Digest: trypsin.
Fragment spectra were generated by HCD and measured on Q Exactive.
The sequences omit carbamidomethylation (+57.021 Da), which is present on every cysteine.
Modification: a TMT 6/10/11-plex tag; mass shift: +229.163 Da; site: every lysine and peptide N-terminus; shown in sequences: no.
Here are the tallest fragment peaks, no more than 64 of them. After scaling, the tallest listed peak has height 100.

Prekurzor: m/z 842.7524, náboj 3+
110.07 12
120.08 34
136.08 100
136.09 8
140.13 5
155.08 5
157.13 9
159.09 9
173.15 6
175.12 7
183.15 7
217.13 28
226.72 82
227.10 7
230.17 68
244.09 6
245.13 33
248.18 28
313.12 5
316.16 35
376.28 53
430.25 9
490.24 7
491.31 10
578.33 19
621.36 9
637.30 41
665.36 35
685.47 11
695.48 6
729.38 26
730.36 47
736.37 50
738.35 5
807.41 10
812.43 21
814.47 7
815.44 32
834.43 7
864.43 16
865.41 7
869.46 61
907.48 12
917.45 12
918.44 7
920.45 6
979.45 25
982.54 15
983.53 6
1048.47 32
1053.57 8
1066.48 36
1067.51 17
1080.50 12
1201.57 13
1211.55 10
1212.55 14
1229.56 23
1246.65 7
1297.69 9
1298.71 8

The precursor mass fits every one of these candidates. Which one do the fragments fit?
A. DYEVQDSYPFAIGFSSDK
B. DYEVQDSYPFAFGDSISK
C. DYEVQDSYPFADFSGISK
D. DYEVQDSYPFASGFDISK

A fits best. Matches among the b and y ions: 15 for A, 10 for B, 10 for C and 10 for D.

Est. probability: 99%
Ion assignments: [(120.08, "imm F"), (136.08, "imm Y"), (217.13, "internal-PF-CO"), (230.17, "tag ion"), (244.09, "internal-QD"), (245.13, "internal-PF"), (316.16, "internal-PFA"), (376.28, "y1"), (491.31, "y2"), (578.33, "y3"), (637.30, "b3"), (665.36, "y4"), (736.37, "b4"), (812.43, "y5"), (864.43, "b5"), (869.46, "y6"), (979.45, "b6"), (982.54, "y7"), (1048.47, "b7-H2O"), (1053.57, "y8"), (1066.48, "b7"), (1201.57, "a8"), (1211.55, "b8-H2O"), (1212.55, "b8-H2O 13C"), (1229.56, "b8"), (1297.69, "y10"), (1298.71, "y10 13C")]